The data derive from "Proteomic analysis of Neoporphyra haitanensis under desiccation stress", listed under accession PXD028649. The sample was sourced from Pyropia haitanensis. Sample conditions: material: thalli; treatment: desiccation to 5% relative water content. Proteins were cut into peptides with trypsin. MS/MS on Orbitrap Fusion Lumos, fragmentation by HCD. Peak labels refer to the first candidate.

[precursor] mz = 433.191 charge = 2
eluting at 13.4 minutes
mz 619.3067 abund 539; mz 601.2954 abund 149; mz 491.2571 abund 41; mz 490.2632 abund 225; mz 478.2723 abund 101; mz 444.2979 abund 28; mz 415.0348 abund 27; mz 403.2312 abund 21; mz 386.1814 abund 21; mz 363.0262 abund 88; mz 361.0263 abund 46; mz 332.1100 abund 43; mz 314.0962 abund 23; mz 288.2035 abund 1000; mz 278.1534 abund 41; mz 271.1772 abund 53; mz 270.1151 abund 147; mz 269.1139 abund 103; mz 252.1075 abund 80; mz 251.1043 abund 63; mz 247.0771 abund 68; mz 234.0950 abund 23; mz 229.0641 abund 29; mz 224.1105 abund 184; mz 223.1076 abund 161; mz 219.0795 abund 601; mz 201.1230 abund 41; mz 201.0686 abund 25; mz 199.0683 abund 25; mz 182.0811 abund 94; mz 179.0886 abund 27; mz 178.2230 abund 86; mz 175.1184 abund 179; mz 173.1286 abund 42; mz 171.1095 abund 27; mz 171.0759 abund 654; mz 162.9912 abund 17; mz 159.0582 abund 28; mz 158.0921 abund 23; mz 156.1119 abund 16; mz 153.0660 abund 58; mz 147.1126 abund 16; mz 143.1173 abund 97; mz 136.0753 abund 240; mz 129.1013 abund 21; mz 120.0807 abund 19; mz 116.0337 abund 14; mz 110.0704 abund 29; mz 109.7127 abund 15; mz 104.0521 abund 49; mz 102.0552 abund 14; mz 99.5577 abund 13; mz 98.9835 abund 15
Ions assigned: 288.2035 is y2, 219.0795 is a2, 619.3067 is y5, 490.2632 is y4, 175.1184 is y1, 601.2954 is y5-H2O, 247.0771 is b2, 271.1772 is y2-NH3, 104.0521 is M immonium, 332.1100 is internal ESD, 229.0641 is b2-H2O, 158.0921 is y1-NH3, 403.2312 is y3, 102.0552 is E immonium
Top candidate: DMESDLR (confidence 0.99)
Modified residues: none; Chemical formula: C33H56N10O15S; Monoisotopic mass: 864.3647 Da; Bonds covered: 5 of 6; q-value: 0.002; Specificity: one end was not made by the enzyme; Stretches of unproven order: D1-M2